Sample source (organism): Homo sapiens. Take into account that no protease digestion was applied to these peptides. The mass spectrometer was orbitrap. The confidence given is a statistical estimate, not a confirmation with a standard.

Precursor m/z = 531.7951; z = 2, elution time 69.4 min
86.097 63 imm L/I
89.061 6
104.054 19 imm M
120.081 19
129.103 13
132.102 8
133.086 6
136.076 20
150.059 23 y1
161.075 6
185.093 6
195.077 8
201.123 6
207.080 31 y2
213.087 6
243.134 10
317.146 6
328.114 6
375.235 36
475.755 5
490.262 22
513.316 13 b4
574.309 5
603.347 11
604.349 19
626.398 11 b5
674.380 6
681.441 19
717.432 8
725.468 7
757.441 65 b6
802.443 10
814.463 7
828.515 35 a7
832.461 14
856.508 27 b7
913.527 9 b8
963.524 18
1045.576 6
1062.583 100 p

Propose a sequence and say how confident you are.
KRIDIMVGM (99%)

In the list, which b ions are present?
b4, b5, b6, b7 and b8.

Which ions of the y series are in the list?
y1 and y2.